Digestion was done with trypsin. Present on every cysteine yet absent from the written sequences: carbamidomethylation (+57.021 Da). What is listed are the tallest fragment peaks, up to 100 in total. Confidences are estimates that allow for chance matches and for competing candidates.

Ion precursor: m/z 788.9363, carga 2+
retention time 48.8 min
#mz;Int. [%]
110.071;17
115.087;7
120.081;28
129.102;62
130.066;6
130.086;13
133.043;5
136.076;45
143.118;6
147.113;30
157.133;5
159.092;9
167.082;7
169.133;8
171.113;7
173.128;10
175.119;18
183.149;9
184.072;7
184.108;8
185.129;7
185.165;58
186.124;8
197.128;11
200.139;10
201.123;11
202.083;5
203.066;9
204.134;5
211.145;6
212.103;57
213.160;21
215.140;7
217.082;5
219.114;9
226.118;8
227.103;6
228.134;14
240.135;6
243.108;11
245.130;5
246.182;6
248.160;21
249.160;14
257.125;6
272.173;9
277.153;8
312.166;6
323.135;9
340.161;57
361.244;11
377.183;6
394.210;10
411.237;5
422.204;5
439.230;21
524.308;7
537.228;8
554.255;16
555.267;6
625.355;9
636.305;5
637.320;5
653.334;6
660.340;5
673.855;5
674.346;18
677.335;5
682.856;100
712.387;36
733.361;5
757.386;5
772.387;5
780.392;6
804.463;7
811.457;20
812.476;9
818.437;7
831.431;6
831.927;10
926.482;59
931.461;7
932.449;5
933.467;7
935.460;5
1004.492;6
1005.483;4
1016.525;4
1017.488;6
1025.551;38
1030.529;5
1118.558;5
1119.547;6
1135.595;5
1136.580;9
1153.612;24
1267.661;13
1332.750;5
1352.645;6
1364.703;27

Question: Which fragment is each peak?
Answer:
129.102  y(1)-H2O
130.086  y(1)-NH3
136.076  Imm-Y
147.113  y(1)
183.149  int(IP-CO)
184.108  int(PN-CO)
185.165  a(2)
197.128  int(LT-H2O)
200.139  int(QV-CO)
211.145  int(IP)
212.103  int(PN)
213.160  b(2)
215.140  int(LT)
228.134  int(QV)
243.108  int(NQ)
248.160  y(2)
249.160  int(YL-CO)
277.153  int(YL)
340.161  int(PNQ)
361.244  y(3)
439.230  int(PNQV)
524.308  y(4)
554.255  int(PNQVD)
625.355  y(5)
673.855  y(12)-H2O++
674.346  y(12)-NH3++
682.856  y(12)++
712.387  y(6)
811.457  y(7)
926.482  y(8)
1025.551  y(9)
1135.595  y(10)-H2O
1136.580  y(10)-NH3
1153.612  y(10)
1267.661  y(11)
1364.703  y(12)

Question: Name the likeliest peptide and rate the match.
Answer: VIPNQVDVSTYLTK
Confidence: 0.99

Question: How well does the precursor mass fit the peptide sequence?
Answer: The computed m/z is 788.9327; the error is therefore +4.6 ppm.

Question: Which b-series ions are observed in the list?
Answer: b2.